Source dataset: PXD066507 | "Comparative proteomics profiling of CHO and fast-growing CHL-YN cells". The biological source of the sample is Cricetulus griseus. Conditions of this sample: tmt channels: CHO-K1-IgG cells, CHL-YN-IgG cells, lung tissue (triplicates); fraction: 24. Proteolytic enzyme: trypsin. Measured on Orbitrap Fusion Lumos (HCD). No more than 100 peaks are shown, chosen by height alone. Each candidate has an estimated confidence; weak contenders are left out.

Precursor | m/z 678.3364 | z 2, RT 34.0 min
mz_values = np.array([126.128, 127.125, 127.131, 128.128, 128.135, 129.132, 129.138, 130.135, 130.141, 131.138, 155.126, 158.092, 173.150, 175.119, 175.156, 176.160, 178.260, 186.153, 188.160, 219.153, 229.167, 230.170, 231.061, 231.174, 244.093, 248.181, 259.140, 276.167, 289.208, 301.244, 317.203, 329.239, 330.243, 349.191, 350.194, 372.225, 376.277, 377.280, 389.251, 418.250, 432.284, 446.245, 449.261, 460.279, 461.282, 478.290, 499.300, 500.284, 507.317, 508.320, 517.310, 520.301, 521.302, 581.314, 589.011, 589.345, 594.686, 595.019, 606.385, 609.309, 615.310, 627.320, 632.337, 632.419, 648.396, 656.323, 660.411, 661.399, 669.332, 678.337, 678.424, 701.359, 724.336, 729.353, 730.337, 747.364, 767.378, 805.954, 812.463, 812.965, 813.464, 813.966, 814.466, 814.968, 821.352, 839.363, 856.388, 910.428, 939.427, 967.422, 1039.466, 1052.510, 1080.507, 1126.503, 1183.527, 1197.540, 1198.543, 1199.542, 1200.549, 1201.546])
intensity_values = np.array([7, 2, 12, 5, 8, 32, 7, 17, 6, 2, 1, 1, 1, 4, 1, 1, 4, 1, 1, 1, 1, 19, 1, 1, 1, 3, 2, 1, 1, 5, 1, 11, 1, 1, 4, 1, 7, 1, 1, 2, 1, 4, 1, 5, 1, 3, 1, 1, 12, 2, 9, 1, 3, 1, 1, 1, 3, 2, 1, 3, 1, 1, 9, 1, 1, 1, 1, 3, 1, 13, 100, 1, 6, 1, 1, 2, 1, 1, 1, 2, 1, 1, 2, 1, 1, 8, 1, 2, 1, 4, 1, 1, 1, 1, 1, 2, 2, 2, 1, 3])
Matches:
1. [TMT6plex]-SEYN[Deamidated]DQLTR | 0.99
PTMs: a TMT 6/10/11-plex tag on the N-terminus and deamidation on N4
Chemical formula: C54[13C]4H91N14[15N]O22
Monoisotopic mass: 1354.6568 Da
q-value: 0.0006
Source protein: Carnitine O-palmitoyltransferase 2, mitochondrial (Cpt2, G3GTN3)
Species: Cricetulus griseus
Precursor neutral mass: 1354.658 Da
Residues whose order the peaks leave open: none
Peak annotations:
175.119 y1
276.167 y2
389.251 y3
517.310 y4
632.337 y5
747.364 y6
910.428 y7
1039.466 y8
317.203 b1
446.245 b2
609.309 b3
724.336 b4
839.363 b5
967.422 b6
1080.507 b7
158.092 y1-NH3
259.140 y2-NH3
372.225 y3-NH3
499.300 y4-H2O
500.284 y4-NH3
615.310 y5-NH3
729.353 y6-H2O
730.337 y6-NH3
821.352 b5-H2O
289.208 a1
418.250 a2
581.314 a3
939.427 a6
1052.510 a7
669.332 parent-H2O²⁺
678.337 parent²⁺
230.170 tag ion
126.128 reporter ion
127.125 reporter ion
127.131 reporter ion
128.128 reporter ion
128.135 reporter ion
129.132 reporter ion
129.138 reporter ion
130.135 reporter ion
130.141 reporter ion
131.138 reporter ion
231.174 tag ion+i